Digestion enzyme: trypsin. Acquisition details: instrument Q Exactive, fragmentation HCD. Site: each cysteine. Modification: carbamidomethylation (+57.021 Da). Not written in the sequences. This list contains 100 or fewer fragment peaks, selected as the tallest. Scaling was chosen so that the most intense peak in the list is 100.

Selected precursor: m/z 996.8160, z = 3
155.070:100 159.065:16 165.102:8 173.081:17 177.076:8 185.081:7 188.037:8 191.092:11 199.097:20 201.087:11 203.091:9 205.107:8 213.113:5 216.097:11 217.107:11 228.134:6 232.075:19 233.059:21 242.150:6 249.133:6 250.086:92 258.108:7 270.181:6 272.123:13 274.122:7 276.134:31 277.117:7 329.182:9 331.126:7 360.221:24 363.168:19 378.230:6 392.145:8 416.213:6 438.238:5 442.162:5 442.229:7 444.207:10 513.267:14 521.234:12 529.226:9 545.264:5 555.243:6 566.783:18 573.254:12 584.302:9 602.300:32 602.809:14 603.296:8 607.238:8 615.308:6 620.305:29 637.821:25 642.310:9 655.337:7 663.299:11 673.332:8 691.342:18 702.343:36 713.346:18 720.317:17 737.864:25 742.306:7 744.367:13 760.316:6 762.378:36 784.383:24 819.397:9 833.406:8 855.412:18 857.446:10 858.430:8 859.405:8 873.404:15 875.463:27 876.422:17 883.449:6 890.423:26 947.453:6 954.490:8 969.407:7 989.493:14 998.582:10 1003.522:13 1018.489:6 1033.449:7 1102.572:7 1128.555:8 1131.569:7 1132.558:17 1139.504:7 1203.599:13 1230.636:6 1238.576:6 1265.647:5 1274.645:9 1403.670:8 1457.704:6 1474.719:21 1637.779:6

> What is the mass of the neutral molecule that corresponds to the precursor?
Subtract 1.00728 from the m/z and multiply the result by 3: 2987.426 Da.

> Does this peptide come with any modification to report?
No.

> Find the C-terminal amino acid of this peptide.
Alanine [A].

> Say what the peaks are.
m/z 250.086: y2
m/z 969.407: y8
m/z 1139.504: y10
m/z 1238.576: y11
m/z 276.134: b2
m/z 363.168: b3
m/z 521.234: b5
m/z 620.305: b6
m/z 691.342: b7
m/z 762.378: b8
m/z 875.463: b9
m/z 1003.522: b10
m/z 1132.558: b11
m/z 1203.599: b12
m/z 1274.645: b13
m/z 1403.670: b14
m/z 1474.719: b15
m/z 1637.779: b16
m/z 232.075: y2-H2O
m/z 602.300: b6-H2O
m/z 673.332: b7-H2O
m/z 744.367: b8-H2O
m/z 857.446: b9-H2O
m/z 858.430: b9-NH3
m/z 1457.704: b15-NH3
m/z 242.150: internal AVA
m/z 270.181: internal LVG
m/z 272.123: internal EAA
m/z 329.182: internal TNL
m/z 331.126: internal DTN
m/z 392.145: internal FED
m/z 442.229: internal ALQE
m/z 444.207: internal DTNL

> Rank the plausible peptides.
FQSSAVAALQEAAEAYLVGLFEDTNLCA (near certain, 99%)

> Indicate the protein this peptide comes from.
Histone H3.2 (B34, Q76MV0, Nicotiana tabacum), residues 85 to 112 (other genes whose proteins hold it: 2).

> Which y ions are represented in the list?
y2, y8, y10 and y11.

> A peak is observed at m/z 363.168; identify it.
The ion observed at m/z 363.168 is b3. It represents the first 3 residues (FQS), charge 1+.